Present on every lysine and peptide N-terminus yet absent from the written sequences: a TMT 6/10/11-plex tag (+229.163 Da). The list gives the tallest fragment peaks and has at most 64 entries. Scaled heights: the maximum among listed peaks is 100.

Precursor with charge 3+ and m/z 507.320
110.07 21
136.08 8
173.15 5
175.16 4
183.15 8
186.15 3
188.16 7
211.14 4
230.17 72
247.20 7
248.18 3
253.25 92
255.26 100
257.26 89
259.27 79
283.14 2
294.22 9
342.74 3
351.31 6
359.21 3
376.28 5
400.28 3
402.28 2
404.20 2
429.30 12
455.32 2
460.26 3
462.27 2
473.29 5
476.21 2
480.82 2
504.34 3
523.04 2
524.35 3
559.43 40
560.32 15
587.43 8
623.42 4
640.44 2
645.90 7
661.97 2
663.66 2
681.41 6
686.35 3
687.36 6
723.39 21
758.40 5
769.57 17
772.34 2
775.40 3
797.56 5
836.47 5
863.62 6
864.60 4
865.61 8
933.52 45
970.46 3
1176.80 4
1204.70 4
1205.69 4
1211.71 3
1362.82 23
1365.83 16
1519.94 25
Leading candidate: KPIYSN[-17.0265]K
Reliability: more likely than not, 75%
Alternative assignments: anything else (less likely, 25%)
Measured neutral mass: 1518.938 Da
Fragment annotation: y1 at 376.28; y2 at 473.29; y3 at 560.32; y4 at 723.39; y5 at 836.47; y6 at 933.52; b1 at 587.43; b1^2 at 294.22; b2^2 at 342.74; b3 at 797.56; b4^2 at 480.82; a1 at 559.43; a3 at 769.57; parent at 1519.94; imm(Y) at 136.08; tag ion at 230.17

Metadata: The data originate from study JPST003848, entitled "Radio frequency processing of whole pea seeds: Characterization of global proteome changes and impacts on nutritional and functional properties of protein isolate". Sample species: Lathyrus oleraceus subsp. oleraceus. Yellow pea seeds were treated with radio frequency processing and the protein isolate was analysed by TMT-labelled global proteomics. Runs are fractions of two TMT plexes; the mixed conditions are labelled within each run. The sample: material: seed protein isolate. Digestion enzyme: trypsin. Spectra were acquired on Q Exactive.